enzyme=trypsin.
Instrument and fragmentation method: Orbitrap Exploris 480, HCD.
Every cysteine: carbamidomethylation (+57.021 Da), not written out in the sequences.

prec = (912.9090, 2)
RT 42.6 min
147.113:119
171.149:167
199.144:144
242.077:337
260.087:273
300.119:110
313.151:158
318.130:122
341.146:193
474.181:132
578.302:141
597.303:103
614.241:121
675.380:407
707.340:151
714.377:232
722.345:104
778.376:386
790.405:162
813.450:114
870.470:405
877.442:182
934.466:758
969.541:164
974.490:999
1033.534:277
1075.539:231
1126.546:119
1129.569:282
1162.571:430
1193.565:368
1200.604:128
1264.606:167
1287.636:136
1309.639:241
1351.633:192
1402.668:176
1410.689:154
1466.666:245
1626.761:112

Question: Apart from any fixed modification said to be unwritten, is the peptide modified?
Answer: Yes, this peptide has deamidation on N1 and oxidation on M15.

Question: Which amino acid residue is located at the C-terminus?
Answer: K, lysine.

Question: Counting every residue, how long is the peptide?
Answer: The peptide has 18 residues.

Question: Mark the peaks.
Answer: 147.113: y1+, 578.302: y5+, 707.340: y6+, 778.376: y7+, 877.442: y8+, 934.466: y9+, 1033.534: y10+, 1193.565: y11+, 1264.606: y12+, 1351.633: y13+, 1466.666: y14+, 260.087: b3+, 474.181: b5+, 714.377: y7-CH4SO+, 813.450: y8-CH4SO+, 870.470: y9-CH4SO+, 969.541: y10-CH4SO+, 1129.569: y11-CH4SO+, 1200.604: y12-CH4SO+, 1287.636: y13-CH4SO+, 1402.668: y14-CH4SO+, 242.077: b3-H2O+, 341.146: b4-H2O+, 614.241: b7-H2O+

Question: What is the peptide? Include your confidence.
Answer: N[+0.9840]GSVDSACVGVAENM[+15.9949]GIK [confident]

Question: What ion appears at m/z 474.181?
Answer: At m/z 474.181 the ion is b5+, which denotes the first 5 residues (NGSVD), charge 1+.

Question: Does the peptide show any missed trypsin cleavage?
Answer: No.

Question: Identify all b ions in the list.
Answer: b3 and b5.

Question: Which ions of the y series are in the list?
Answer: y1, y5, y6, y7, y8, y9, y10, y11, y12, y13 and y14.